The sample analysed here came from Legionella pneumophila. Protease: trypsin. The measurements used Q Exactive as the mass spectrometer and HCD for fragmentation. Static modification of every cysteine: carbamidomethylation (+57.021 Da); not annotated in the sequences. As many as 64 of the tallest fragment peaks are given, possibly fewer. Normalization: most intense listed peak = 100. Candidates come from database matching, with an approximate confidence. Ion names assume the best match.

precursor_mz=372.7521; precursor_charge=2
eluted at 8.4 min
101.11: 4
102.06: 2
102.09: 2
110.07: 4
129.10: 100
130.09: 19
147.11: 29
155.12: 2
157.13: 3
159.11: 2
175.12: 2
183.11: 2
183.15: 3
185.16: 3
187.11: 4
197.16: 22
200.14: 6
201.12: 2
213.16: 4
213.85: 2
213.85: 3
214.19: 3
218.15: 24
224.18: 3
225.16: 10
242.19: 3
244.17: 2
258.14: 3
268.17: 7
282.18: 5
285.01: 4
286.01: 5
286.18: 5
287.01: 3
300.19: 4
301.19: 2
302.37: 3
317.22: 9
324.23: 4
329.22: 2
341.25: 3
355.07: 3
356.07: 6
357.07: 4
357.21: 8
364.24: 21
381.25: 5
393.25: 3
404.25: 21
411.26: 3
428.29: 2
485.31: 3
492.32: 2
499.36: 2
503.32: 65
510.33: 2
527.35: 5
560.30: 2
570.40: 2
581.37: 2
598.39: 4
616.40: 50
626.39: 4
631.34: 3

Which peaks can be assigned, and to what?
147.11 = y1, 218.15 = y2, 317.22 = y3, 404.25 = y4, 503.32 = y5, 616.40 = y6, 242.19 = b2, 341.25 = b3, 428.29 = b4, 527.35 = b5, 598.39 = b6, 129.10 = y1-H2O, 130.09 = y1-NH3, 200.14 = y2-H2O, 201.12 = y2-NH3, 300.19 = y3-NH3, 485.31 = y5-H2O, 224.18 = b2-H2O, 225.16 = b2-NH3, 324.23 = b3-NH3, 411.26 = b4-NH3, 510.33 = b5-NH3, 581.37 = b6-NH3, 101.11 = a1, 214.19 = a2, 499.36 = a5, 570.40 = a6, 364.24 = precursor-NH3^2+, 159.11 = int. VS-CO, 185.16 = int. IV-CO, 187.11 = int. VS, 213.16 = int. IV, 258.14 = int. SVA, 268.17 = int. VSV-H2O, 286.18 = int. VSV, 357.21 = int. VSVA

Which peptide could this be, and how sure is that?
KIVSVAK
Match probability: 99%
Close rivals: none in contention

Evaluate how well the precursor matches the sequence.
By calculation the m/z is 372.7525, which means an error of -1.2 ppm.